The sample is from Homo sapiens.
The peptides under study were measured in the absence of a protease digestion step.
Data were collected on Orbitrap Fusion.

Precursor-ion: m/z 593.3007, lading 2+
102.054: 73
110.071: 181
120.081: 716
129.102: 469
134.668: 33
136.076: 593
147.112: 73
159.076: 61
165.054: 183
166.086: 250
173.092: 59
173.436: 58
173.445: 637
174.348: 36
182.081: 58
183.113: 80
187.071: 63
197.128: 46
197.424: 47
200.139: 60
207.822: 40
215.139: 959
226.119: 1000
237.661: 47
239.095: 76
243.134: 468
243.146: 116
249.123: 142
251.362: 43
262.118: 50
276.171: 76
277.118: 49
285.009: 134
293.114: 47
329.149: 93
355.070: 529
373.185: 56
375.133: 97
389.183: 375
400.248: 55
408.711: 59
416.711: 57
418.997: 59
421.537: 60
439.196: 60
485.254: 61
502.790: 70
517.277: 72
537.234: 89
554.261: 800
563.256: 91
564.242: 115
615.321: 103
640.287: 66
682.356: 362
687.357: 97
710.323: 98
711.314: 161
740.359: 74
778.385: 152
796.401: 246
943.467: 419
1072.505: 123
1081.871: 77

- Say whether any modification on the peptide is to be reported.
  No, none to report.

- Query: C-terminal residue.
  F, phenylalanine.

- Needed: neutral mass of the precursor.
  1184.587 Da, found by subtracting 1.00728 from the m/z and multiplying the difference by 2.

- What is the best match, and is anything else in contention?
  IEFNKPQYF
Probability: 99%

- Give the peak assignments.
  * 166.086 = y1
* 329.149 = y2
* 554.261 = y4
* 682.356 = y5
* 796.401 = y6
* 943.467 = y7
* 1072.505 = y8
* 243.134 = b2
* 439.196 = y3-H2O
* 537.234 = y4-NH3
* 215.139 = a2
* 226.119 = internal-PQ
* 243.146 = internal-NK
* 249.123 = internal-EF-CO
* 262.118 = internal-FN
* 277.118 = internal-EF
* 389.183 = internal-PQY
* 517.277 = internal-KPQY
* 102.054 = immonium E
* 120.081 = immonium F
* 136.076 = immonium Y

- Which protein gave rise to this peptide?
  Intermembrane lipid transfer protein VPS13A (VPS13A, Q96RL7), residues 288 to 296.